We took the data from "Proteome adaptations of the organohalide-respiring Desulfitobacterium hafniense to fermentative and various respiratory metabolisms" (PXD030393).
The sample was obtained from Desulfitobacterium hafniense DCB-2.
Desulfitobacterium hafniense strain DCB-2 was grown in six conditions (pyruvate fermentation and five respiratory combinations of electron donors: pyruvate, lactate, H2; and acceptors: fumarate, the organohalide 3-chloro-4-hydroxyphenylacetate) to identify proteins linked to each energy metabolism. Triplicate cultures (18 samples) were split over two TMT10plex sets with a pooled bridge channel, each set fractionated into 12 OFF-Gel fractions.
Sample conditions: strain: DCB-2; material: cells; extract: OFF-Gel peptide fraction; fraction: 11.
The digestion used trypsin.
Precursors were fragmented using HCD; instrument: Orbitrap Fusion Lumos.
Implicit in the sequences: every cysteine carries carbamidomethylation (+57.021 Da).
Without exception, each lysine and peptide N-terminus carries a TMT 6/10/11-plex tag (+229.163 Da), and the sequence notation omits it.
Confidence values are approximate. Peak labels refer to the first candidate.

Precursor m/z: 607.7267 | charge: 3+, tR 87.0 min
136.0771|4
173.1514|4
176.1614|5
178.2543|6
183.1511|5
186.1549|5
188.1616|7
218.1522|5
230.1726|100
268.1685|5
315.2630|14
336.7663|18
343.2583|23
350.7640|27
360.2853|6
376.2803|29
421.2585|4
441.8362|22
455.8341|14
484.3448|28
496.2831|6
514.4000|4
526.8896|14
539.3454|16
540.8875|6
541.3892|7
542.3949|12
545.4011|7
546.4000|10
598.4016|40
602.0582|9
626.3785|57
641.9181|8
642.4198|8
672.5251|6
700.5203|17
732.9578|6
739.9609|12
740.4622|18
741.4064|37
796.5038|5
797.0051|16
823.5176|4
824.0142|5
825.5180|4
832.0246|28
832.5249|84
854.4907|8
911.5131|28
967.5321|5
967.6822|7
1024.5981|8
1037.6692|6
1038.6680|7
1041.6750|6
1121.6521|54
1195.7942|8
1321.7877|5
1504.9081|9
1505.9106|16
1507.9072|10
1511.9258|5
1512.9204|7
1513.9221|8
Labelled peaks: y1 = 376.2803; y2 = 539.3454; y3 = 626.3785; y4 = 741.4064; y5 = 854.4907; y6 = 911.5131; y7 = 1024.5981; y8 = 1121.6521; y9²⁺ = 739.9609; b1 = 343.2583; b2 = 700.5203; b2²⁺ = 350.7640; b4²⁺ = 455.8341; b5 = 967.6822; b5²⁺ = 484.3448; b6²⁺ = 540.8875; b7 = 1195.7942; b7²⁺ = 598.4016; b8²⁺ = 641.9181; a1 = 315.2630; a2 = 672.5251; internal PLG = 268.1685; internal PLGID = 496.2831; imm(Y) = 136.0771; whole tag = 230.1726; b6²⁺ isotope = 541.3892; b8²⁺ isotope = 642.4198; y9²⁺ isotope = 740.4622
Sequences that fit: {"LKPLGIDSYK": 0.99}
PTMs: only the fixed ones
Formula: C77[13C]12H148N15[15N]3O21
Precursor error: +11.1 ppm
Matched intensity: 61%
Backbone bonds with an ion: 9 of 9
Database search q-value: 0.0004
Source protein: Peptidase U32 (Dhaf_3558, B8FQB5)
Residues: 244-253
Species: Desulfitobacterium hafniense